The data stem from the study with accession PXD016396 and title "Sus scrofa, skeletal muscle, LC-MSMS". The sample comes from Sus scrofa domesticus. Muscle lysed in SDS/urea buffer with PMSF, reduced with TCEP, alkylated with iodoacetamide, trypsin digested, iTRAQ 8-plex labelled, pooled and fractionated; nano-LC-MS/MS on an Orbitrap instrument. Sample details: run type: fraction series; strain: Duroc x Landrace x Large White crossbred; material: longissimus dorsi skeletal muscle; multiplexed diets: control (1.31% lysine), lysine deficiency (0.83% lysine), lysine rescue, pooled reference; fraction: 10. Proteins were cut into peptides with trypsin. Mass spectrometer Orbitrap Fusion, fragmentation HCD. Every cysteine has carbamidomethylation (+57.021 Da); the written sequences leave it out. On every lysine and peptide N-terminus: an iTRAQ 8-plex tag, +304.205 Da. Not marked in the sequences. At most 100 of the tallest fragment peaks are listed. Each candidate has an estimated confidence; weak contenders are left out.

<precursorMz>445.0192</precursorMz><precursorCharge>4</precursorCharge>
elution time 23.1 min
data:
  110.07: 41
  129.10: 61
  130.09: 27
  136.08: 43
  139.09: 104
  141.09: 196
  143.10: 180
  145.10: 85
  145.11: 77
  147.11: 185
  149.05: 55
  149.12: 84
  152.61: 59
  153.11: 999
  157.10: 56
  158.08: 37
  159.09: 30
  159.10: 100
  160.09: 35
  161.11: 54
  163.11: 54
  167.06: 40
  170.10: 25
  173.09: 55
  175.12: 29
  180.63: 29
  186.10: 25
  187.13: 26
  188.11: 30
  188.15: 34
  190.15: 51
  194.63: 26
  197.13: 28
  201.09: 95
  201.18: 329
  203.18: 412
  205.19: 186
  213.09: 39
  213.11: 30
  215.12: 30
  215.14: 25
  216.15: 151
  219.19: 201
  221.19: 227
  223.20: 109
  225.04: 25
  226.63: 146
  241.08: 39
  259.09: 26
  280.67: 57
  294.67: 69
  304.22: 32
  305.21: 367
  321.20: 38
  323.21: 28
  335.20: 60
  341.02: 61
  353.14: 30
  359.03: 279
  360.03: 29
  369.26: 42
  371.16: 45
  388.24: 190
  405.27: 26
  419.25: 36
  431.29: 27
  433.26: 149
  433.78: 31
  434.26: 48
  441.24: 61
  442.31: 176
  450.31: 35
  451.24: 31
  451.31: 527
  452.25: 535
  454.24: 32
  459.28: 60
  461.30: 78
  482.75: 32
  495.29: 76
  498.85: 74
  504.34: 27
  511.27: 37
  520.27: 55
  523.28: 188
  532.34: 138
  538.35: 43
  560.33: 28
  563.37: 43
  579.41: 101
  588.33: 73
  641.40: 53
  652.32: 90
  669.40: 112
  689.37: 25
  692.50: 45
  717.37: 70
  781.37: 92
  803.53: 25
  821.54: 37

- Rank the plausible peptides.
  M[Oxidation]AEELKK 0.99

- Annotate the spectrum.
  442.31: y2 2+ | 451.31: y1 | 452.25: b1 | 459.28: b2-CH4SO | 495.29: a2 | 498.85: y3 2+ | 523.28: b2 | 563.37: y4 2+ | 588.33: b3-CH4SO | 652.32: b3 | 717.37: b4-CH4SO | 781.37: b4